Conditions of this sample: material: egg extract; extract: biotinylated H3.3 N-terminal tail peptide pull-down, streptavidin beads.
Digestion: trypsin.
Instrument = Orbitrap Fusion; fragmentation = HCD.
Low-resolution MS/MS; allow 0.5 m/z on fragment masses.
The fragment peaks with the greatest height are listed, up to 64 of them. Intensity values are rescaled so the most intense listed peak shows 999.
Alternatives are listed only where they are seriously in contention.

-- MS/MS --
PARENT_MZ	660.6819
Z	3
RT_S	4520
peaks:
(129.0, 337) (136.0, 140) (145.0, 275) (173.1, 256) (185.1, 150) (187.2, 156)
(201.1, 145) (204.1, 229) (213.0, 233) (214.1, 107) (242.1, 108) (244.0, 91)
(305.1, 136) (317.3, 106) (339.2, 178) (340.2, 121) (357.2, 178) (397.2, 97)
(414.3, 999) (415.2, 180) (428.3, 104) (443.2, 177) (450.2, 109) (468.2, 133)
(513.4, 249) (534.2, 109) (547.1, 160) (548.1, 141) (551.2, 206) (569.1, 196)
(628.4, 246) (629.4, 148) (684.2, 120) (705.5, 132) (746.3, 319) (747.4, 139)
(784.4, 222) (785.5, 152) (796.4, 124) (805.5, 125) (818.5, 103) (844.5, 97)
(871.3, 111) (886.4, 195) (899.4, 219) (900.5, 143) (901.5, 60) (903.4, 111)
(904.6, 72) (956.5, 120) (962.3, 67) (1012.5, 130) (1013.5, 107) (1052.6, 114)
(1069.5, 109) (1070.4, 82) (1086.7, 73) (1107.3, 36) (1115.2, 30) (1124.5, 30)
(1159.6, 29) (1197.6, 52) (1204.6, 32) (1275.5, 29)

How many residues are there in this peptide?
20 residues long.

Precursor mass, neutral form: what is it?
First m/z − 1.00728, then × 3: 1979.024 Da.

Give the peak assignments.
* 129.0 = y1-H2O
* 145.0 = a2
* 173.1 = b2
* 204.1 = y2
* 242.1 = a3
* 317.3 = y3
* 397.2 = y4-NH3
* 414.3 = y4
* 415.2 = y4 iso1
* 450.2 = y9^2
* 513.4 = y5
* 551.2 = b6-H2O
* 569.1 = b6
* 628.4 = y6
* 784.4 = y8
* 899.4 = y9
* 900.5 = y9 iso1
* 1012.5 = y10
* 1013.5 = y10 iso1

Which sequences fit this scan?
TAPDPSATVQLDGVDVPLGK, 99%

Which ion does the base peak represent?
m/z 414.3 is identified as y4, representing the last 4 residues (PLGK), charge 1+.

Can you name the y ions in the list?
y2, y3, y4, y5, y6, y8, y9 and y10.